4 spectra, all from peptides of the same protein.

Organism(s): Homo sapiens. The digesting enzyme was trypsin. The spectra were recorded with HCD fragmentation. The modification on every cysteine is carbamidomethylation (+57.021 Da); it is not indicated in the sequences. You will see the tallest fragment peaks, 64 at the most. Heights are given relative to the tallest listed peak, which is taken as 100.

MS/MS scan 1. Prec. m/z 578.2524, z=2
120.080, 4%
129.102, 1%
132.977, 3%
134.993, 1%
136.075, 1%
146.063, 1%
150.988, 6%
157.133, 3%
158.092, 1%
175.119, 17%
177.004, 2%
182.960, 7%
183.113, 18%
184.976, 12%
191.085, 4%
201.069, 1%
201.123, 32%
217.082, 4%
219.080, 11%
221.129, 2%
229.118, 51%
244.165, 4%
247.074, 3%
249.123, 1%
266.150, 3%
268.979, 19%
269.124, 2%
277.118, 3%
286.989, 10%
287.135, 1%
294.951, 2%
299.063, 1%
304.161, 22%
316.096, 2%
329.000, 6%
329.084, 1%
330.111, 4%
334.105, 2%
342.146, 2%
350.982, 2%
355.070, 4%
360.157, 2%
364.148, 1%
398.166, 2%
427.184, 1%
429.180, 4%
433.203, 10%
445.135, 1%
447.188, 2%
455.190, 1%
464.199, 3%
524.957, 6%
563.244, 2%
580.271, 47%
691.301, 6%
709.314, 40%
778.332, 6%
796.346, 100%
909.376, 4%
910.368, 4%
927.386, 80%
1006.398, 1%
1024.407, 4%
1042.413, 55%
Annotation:
175.12  y1
304.16  y2
433.20  y3
580.27  y4
709.31  y5
796.35  y6
927.39  y7
464.20  y7++
1042.41  y8
229.12  b2
360.16  b3
447.19  b4
158.09  y1-NH3
287.14  y2-NH3
563.24  y4-NH3
691.30  y5-H2O
778.33  y6-H2O
909.38  y7-H2O
910.37  y7-NH3
455.19  y7-H2O++
1024.41  y8-H2O
342.15  b3-H2O
429.18  b4-H2O
201.12  a2
191.09  internal MS-CO
201.07  internal MS-H2O
217.08  internal SE
219.08  internal MS
247.07  internal DM
249.12  internal EF-CO
277.12  internal EF
316.10  internal DMS-H2O
334.11  internal DMS
364.15  internal SEF
120.08  F immonium
Likeliest peptide: LDMSEFQ(+0.98)ER
Certainty: 99%

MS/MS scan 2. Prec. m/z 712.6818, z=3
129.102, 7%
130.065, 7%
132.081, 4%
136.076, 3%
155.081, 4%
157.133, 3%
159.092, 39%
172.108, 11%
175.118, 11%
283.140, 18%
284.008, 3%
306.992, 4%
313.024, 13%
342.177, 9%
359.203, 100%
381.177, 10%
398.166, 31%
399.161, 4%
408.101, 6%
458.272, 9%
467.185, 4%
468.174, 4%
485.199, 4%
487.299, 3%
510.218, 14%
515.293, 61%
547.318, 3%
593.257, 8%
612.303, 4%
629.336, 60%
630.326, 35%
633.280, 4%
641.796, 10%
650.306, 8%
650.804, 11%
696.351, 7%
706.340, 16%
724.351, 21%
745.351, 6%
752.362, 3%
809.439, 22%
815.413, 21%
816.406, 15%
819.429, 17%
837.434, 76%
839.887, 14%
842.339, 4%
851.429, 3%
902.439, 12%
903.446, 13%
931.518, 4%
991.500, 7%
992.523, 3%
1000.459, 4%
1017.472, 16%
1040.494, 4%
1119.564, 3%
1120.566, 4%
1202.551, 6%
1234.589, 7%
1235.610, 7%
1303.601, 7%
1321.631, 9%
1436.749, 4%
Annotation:
175.12  y1
359.20  y3
458.27  y4
515.29  y5
629.34  y6
815.41  y7
902.44  y8
1017.47  y9
1202.55  y11
650.31  y12++
724.35  b7
837.43  b8
991.50  b10
1119.56  b11
1234.59  b12
1321.63  b13
342.18  y3-NH3
612.30  y6-NH3
641.80  y12-NH3++
706.34  b7-H2O
819.43  b8-H2O
696.35  a7
809.44  a8
155.08  internal PG
283.14  internal PGQ
381.18  internal PGPE
398.17  internal PGQD
485.20  internal PGQDS
510.22  internal PGPEE
159.09  W immonium
650.80  y12++ isotope
903.45  y8 isotope
1120.57  b11 isotope
Likeliest peptide: LPGPEETLPGQDSWNGVPSR
Certainty: 99%

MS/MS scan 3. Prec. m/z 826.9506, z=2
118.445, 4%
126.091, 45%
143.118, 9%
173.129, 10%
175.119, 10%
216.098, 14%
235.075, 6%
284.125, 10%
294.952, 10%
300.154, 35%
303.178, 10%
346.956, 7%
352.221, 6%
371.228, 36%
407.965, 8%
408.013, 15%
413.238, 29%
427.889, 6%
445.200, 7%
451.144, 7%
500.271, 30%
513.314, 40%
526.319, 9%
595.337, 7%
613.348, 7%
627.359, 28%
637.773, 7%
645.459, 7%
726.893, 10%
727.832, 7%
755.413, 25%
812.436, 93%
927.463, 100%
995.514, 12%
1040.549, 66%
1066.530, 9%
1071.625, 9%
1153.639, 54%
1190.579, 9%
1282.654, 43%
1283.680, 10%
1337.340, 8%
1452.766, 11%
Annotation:
175.12  y1
303.18  y2
513.31  y4
627.36  y5
755.41  y7
812.44  y8
927.46  y9
1040.55  y10
1153.64  y11
371.23  b3
500.27  b4
613.35  b5
595.34  b5-H2O
Likeliest peptide: (+42.01)-TVKELLDGGANPLQR
Certainty: 90%
Also possible: TVK(+42.01)ELLDGGANPLQR [5%]
Too few site-determining ions to place the modification firmly.

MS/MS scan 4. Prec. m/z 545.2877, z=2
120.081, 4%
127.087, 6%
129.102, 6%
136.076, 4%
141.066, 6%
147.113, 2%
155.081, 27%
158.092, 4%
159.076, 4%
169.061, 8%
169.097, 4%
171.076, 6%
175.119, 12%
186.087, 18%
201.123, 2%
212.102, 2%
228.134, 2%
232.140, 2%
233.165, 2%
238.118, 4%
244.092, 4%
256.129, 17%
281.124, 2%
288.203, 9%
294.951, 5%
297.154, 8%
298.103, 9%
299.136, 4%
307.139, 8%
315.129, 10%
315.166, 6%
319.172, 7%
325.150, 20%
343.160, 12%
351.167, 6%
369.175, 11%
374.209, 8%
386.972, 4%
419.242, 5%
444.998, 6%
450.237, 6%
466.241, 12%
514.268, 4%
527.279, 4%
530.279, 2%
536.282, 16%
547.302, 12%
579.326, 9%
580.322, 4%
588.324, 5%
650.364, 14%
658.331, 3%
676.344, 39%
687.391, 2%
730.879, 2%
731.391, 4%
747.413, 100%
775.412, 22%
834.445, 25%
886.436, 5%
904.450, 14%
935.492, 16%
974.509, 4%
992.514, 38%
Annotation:
175.12  y1
232.14  y2
319.17  y3
466.24  y4
579.33  y5
650.36  y6
747.41  y7
374.21  y7++
834.45  y8
935.49  y9
992.51  y10
155.08  b2
256.13  b3
343.16  b4
158.09  y1-NH3
974.51  y10-H2O
238.12  b3-H2O
325.15  b4-H2O
127.09  a2
228.13  a3
315.17  a4
536.28  parent-H2O++
141.07  internal GT-H2O
159.08  internal GT
169.10  internal PA
120.08  F immonium
Likeliest peptide: PGTSPALFSGR
Certainty: 99%

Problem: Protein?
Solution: Mitochondrial disaggregase (CLPB, Q9H078).

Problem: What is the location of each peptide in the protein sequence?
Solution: PGTSPALFSGR (56-66), LPGPEETLPGQDSWNGVPSR (91-110), TVKELLDGGANPLQR (281-295), LDMSEFQER (409-417).

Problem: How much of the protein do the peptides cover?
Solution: Residues covered: 55; residues in the protein: 707; coverage: 8%.